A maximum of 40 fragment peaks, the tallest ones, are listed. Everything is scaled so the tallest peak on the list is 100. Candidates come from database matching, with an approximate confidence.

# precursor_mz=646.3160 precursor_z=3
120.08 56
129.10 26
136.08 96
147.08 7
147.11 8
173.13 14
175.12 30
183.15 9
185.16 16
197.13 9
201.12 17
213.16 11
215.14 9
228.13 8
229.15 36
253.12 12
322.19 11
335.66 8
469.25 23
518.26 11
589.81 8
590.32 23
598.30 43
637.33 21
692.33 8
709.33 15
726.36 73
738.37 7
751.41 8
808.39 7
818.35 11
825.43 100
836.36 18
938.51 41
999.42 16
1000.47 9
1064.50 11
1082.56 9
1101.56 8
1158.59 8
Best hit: VSM[Oxidation]LAC[Carbamidomethyl]TGYIVQEFFR
Match probability: 99%
Could also be: none in contention
Chemical formula: C87H133N21O25S2
Precursor error: +2.0 ppm
Share of listed intensity explained: 69%
Bond coverage: 10 of 15
Measured neutral mass: 1935.926 Da
Stretches of unproven order: V1-A5, C6-T7
Fragment matches: y6 = 825.43, imm(Y) = 136.08, y5 = 726.36, imm(F) = 120.08, y4 = 598.30, y7 = 938.51, y1 = 175.12, y3 = 469.25, b8 = 836.36, int IV-CO = 185.16, b9 = 999.42, y5-NH3 = 709.33, y2 = 322.19, int IV = 213.16, b8-H2O = 818.35, b5 = 518.26, int VQ = 228.13, y9 = 1158.59, y8 = 1101.56

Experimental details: The proteins had been digested by trypsin. Fragmented by HCD.